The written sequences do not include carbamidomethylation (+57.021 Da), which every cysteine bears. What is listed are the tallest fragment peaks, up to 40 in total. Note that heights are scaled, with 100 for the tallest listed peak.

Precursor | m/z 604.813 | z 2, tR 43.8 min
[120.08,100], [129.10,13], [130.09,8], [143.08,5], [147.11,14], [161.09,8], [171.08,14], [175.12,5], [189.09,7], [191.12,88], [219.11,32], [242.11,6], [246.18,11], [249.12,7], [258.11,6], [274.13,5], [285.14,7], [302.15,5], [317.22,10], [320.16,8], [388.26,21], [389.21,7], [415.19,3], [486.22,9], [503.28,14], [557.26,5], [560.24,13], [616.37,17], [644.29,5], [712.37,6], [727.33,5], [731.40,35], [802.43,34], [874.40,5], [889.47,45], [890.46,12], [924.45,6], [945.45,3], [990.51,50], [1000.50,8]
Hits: {"AFTSADIDAAVK": "secure"}
Mods: none; Chemical formula: C53H85N13O19; Theoretical neutral mass: 1207.6085 Da; Backbone bonds with an ion: 10 of 11; Protein's organism: Brucella abortus; Observed mass: 1207.611 Da; Order taken from the database: A1-F2
Identified fragments:
[120.08,100] [F immonium], [129.10,13] [y1-H2O], [130.09,8] [y1-NH3], [143.08,5] [internal-AA], [147.11,14] [y1], [161.09,8] [internal-TS-CO], [171.08,14] [none], [175.12,5] [none], [189.09,7] [internal-TS], [191.12,88] [a2], [219.11,32] [b2], [242.11,6] [none], [246.18,11] [y2], [249.12,7] [internal-FT], [258.11,6] [internal-DAA], [274.13,5] [none], [285.14,7] [none], [302.15,5] [b3-H2O], [317.22,10] [y3], [320.16,8] [b3], [388.26,21] [y4], [389.21,7] [none], [415.19,3] [internal-ADID], [486.22,9] [none], [503.28,14] [y5], [557.26,5] [none], [560.24,13] [none], [616.37,17] [y6], [644.29,5] [none], [712.37,6] [none], [727.33,5] [none], [731.40,35] [y7], [802.43,34] [y8], [874.40,5] [b9-H2O], [889.47,45] [y9], [890.46,12] [none], [924.45,6] [none], [945.45,3] [none], [990.51,50] [y10], [1000.50,8] [none]

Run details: The sample under study is from Brucella abortus. Cells were washed, sonicated in lysis buffer, then proteins were reduced, alkylated and trypsin-digested in solution. Nano-LC C18, 195 min gradient, Q Exactive HF, data-dependent top-15 HCD, label-free quantification with Proteome Discoverer/SEQUEST. Sample conditions: strain: 104-M; material: cells. Cleaved with trypsin.